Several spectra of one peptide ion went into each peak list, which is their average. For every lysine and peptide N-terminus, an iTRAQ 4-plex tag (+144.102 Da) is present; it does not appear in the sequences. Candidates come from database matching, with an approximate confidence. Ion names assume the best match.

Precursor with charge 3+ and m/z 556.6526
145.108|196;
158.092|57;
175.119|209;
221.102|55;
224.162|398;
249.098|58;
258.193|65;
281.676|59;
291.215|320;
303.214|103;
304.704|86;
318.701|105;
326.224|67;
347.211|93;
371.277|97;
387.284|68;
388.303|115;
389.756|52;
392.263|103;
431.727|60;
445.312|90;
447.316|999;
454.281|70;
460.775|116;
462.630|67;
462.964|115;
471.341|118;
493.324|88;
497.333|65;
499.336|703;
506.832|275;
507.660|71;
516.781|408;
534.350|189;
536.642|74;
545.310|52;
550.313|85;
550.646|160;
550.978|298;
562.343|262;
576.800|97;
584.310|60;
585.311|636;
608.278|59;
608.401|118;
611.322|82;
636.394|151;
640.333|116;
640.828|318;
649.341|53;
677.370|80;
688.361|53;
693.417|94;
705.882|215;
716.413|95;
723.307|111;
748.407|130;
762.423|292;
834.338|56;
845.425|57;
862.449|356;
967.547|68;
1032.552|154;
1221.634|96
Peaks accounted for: whole tag (145.108) | y1-NH3 (158.092) | y1 (175.119) | y2^2 (224.162) | b1 (258.193) | y3^2 (281.676) | b4^2 (318.701) | b5^2 (347.211) | b2 (371.277) | y6^2 (431.727) | y2 (447.316) | b7^2 (460.775) | a3 (471.341) | b3 (499.336) | y8^2 (516.781) | p-H2O^3 (550.646) | p-NH3^3 (550.978) | y3 (562.343) | y9-NH3^2 (576.800) | y9^2 (585.311) | a4 (608.401) | b10^2 (611.322) | b4 (636.394) | y10-H2O^2 (640.333) | y10-NH3^2 (640.828) | y10^2 (649.341) | y4 (677.370) | b5 (693.417) | y11^2 (705.882) | y5 (748.407) | y6-NH3 (845.425) | y6 (862.449) | y8 (1032.552) | b10 (1221.634)
Leading candidate: LLQHGINADDKR
Conf.: 0.99
Alternatives: n/a
Elemental formula: C66[13C]6H122N22[15N]2O21 | Theoretical neutral mass: 1666.9358 Da | Intensity explained: 70%

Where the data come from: In terms of species, the sample is from Plasmodium falciparum. Fragmented by HCD.